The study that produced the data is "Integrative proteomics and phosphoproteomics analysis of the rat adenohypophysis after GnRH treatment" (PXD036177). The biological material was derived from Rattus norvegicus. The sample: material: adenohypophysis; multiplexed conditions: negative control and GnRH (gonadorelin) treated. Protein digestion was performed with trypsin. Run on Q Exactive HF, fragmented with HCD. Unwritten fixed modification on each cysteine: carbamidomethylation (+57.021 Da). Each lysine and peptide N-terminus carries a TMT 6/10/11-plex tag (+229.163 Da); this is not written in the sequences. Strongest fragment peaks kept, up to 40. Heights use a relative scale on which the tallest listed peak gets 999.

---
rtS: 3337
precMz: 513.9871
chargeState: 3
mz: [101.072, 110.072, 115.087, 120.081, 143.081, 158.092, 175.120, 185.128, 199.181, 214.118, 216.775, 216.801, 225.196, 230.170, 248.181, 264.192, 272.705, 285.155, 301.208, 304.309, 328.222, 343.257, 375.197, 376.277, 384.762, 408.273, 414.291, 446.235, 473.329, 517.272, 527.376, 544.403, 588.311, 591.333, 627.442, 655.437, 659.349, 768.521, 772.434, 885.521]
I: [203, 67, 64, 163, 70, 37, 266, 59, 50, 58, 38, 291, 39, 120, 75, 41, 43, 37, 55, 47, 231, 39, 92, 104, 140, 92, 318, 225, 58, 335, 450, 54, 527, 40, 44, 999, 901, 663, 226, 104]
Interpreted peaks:
101.07  Q immonium
115.09  int(AA-CO)
143.08  int(AA)
158.09  y1-NH3+
175.12  y1+
185.13  int(LA)
214.12  int(AAA)
230.17  intact tag
285.16  int(AAAA)
301.21  b1+
375.20  y3+
414.29  b2+
446.24  y4+
517.27  y5+
527.38  b3+
588.31  y6+
627.44  a4+
655.44  b4+
659.35  y7+
768.52  b5+
772.43  y8+
885.52  y9+
ID: ALIQLLAAAAAER
Conf.: high
Modifications: only the fixed ones; Formula: C66[13C]4H123N18[15N]O19; Monoisotopic mass: 1538.9347 Da; Mass error: +3.1 ppm; Share of listed intensity explained: 78%; Cleavages seen: 11 of 12; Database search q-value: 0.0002; Species: Rattus norvegicus